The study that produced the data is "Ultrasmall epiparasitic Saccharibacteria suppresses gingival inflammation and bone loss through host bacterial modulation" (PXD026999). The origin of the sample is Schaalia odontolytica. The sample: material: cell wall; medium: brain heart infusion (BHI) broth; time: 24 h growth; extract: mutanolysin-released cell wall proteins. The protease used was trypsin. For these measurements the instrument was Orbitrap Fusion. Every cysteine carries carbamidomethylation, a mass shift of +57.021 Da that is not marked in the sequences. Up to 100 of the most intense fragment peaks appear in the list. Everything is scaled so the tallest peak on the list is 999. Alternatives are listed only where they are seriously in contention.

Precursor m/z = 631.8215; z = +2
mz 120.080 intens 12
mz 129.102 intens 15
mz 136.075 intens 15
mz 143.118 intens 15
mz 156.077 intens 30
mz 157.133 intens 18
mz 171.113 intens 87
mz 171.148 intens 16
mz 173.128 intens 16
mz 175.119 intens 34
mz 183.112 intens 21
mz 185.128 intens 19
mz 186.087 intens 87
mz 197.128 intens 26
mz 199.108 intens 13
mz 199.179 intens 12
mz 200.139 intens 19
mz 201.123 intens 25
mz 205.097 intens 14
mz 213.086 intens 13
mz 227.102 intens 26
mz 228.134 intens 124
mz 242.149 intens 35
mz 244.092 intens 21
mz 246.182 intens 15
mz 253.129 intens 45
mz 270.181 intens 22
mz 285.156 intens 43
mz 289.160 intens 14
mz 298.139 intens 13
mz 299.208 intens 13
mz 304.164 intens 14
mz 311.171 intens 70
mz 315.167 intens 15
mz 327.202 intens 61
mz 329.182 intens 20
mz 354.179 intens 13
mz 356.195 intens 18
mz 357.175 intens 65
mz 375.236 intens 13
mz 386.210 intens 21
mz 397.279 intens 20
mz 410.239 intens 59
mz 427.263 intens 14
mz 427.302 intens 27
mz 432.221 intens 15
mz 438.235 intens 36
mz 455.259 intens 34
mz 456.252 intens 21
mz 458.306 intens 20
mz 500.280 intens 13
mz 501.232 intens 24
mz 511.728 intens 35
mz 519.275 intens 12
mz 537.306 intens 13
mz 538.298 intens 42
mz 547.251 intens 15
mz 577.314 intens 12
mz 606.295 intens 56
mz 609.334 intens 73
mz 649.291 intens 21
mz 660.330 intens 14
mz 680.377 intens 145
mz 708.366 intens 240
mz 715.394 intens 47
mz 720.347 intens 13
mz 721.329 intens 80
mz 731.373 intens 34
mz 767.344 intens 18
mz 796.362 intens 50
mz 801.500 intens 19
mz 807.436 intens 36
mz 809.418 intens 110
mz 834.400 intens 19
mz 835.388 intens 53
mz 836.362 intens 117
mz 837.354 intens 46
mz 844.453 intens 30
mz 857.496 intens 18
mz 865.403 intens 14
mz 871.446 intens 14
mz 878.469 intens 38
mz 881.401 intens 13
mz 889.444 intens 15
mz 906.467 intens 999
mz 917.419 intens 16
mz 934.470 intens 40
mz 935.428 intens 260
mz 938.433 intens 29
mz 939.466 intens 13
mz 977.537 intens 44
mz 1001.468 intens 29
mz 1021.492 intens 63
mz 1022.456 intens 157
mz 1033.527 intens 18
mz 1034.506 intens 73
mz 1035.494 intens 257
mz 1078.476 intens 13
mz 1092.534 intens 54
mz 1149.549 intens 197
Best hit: IGADPEAAYTVR 99%
Modifications: none
Share of listed intensity explained: 39%
Bond coverage: 10 of 11
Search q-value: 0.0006
Order not shown by the fragments: T10-V11
Matched peaks: Imm-Y at 136.075, a2 at 143.118, b2 at 171.113, y1 at 175.119, b3 at 242.149, int GAD at 244.092, int PEA at 298.139, a4 at 329.182, b4 at 357.175, y3 at 375.236, y4 at 538.298, y5 at 609.334, y6 at 680.377, y7 at 809.418, y8-NH3 at 889.444, y8 at 906.467, y9 at 1021.492, y10 at 1092.534, y11 at 1149.549